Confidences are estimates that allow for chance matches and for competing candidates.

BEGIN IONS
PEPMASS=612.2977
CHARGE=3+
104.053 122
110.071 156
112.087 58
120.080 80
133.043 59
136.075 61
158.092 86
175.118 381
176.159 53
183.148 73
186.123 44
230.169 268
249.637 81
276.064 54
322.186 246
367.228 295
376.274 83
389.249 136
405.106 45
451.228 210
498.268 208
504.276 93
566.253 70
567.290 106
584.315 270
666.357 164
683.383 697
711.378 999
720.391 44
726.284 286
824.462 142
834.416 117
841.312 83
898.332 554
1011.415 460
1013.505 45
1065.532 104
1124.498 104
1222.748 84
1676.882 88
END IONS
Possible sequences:
  [+229.1629]-HMNVILGDC[+57.0215]DEFR (prob. 0.99)
PTMs: a TMT 6/10/11-plex tag on the N-terminus and carbamidomethylation on C9; Theoretical neutral mass: 1833.8705 Da; Precursor error: +0.4 ppm; Share of listed intensity explained: 82%; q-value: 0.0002; Precursor neutral mass: 1833.871 Da; Residues the ladder does not order: N3-V4
Matched peaks:
175.118,y1
322.186,y2
451.228,y3
566.253,y4
726.284,y5
841.312,y6
898.332,y7
1011.415,y8
1124.498,y9
367.228,b1
498.268,b2
249.637,b2^2
711.378,b4
824.462,b5
158.092,y1-NH3
584.315,a3
683.383,a4
276.064,internal-DC[+57.0215]
405.106,internal-C[+57.0215]DE
104.053,imm. M
110.071,imm. H
112.087,imm. R-NH3
120.080,imm. F
133.043,imm. C(cam)
230.169,intact tag

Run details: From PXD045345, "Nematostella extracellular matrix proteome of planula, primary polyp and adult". The sample comes from Nematostella vectensis. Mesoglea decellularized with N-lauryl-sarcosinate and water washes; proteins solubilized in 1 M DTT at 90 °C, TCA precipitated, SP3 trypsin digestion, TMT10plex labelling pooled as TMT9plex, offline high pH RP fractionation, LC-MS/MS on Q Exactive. Sample details: material: decellularized mesoglea (extracellular matrix). Protease used: trypsin. The measurements were made on Q Exactive.